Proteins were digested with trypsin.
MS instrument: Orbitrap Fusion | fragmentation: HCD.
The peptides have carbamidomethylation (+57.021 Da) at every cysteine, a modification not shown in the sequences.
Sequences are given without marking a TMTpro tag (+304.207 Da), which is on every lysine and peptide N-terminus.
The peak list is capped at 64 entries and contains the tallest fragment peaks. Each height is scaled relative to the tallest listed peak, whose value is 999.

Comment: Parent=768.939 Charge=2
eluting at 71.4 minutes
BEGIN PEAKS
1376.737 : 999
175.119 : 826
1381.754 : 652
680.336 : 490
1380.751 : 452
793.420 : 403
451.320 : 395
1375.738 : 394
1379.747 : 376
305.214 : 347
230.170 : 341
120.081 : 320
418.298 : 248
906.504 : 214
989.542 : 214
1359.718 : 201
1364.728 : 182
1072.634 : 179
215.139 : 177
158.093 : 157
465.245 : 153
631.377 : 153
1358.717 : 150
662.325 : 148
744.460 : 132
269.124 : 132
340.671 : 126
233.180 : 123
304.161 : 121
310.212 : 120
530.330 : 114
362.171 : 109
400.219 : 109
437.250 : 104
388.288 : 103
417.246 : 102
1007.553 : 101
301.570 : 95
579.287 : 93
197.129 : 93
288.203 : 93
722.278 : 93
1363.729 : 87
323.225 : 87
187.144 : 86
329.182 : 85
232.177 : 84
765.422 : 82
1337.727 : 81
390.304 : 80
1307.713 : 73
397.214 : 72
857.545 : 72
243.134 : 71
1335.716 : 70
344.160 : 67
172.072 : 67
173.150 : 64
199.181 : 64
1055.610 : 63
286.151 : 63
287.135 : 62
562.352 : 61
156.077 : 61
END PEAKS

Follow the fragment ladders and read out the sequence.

The precursor appears at m/z 768.939 with charge 2+; its neutral mass is 1535.863 Da.

y ladder, read from the C-terminal end, beginning with water plus a proton (19.018):
y1 175.119: +156.101 = R
y2 304.161: +129.042 = E
y3 417.246: +113.085 = L/I
y4 530.330: +113.084 = L/I
y5 631.377: +101.047 = T
y6 744.460: +113.083 = L/I
y7 857.545: +113.085 = L/I
y9 1072.634: +215.089 = a gap consistent with N + T, or Q + S
MH+ minus the last y ion: 464.24 = C(+57.02) with the terminal +304.21

b ladder from the N-terminus, baseline proton = 1.007:
b1 465.245: +464.238 = C(+57.02) with the terminal +304.21
b2 579.287: +114.042 = N
b3 680.336: +101.049 = T
b4 793.420: +113.084 = L/I
b5 906.504: +113.084 = L/I
b6 1007.553: +101.049 = T

matched_peptide = CNTLITLIER; calculated_mass = 1535.867 Da. Telling L from I takes more than these masses.

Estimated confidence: 0.99
Peaks accounted for: 158.093: y1-NH3, 175.119: y1, 286.151: y2-H2O, 287.135: y2-NH3, 304.161: y2, 305.214: whole tag, 329.182: int(NTL), 400.219: y3-NH3, 417.246: y3, 437.250: a1, 465.245: b1, 530.330: y4, 579.287: b2, 631.377: y5, 662.325: b3-H2O, 680.336: b3, 744.460: y6, 765.422: a4, 793.420: b4, 857.545: y7, 906.504: b5, 989.542: b6-H2O, 1007.553: b6, 1055.610: y9-NH3, 1072.634: y9